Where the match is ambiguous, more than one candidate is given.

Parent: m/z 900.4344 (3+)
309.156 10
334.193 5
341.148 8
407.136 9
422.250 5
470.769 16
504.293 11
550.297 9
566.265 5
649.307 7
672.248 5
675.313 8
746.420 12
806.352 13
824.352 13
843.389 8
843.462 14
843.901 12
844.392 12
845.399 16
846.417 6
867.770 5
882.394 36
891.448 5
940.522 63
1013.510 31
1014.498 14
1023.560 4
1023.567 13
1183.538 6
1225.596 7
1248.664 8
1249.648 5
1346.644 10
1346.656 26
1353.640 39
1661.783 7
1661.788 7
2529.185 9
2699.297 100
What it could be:
1. AVPVHPEDPAPDQPQT[+79.9663]PPPVRDFL (prob. 0.90)
Modified residues: phosphorylation on T16
Formula: C119H180N31O39P
Monoisotopic mass: 2698.2792 Da
Explained intensity: 69%
Interpreted peaks:
- 2699.297: prec
- 940.522: y8
- 1353.640: b13
- 1013.510: b10
- 1346.656: y11
- 845.399: b8
- 470.769: y8^2
- 843.462: y7
- 746.420: y6
- 843.901: y14^2
- 504.293: b5
- 407.136: internal PQT[+79.9663]
- 2529.185: y22
- 550.297: y4
- 675.313: internal PVHPED
- 341.148: internal PDQ
- 1248.664: y11-H3PO4
- 1661.788: b16-H3PO4
- 1225.596: b12
- 867.770: prec-H3PO4^3
- 1023.560: y9-H3PO4

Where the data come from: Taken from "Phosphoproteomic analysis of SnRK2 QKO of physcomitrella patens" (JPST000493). Experimental condition: organism: Physcomitrella patens. Protease used: trypsin. Spectra were acquired on TripleTOF 5600.